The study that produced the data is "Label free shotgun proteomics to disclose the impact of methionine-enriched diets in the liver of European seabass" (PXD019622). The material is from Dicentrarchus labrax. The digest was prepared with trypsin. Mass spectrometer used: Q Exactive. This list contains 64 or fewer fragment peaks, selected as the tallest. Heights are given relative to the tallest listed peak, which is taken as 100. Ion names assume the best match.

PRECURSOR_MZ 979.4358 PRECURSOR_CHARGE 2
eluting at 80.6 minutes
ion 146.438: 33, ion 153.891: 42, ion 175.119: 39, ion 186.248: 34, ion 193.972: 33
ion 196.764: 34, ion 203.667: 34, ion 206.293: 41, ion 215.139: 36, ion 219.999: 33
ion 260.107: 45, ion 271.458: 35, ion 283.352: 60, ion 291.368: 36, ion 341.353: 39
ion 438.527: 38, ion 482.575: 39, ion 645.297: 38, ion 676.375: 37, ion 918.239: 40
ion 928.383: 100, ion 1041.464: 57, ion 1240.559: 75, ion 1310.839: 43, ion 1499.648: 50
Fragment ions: 175.12: y1 +R | 928.38: y7 | 1041.46: y8 +L | 1240.56: y10 +AQ | 1499.65: y12 +MQ | 215.14: a2
Interpretation: ELSEMQAQLAEEC[Carbamidomethyl]TYR
Conf.: 90%
Mods: carbamidomethylation on C13
Mass error: +0.7 ppm
Explained intensity: 33%
Bonds covered: 5 of 15
Precursor neutral mass: 1956.857 Da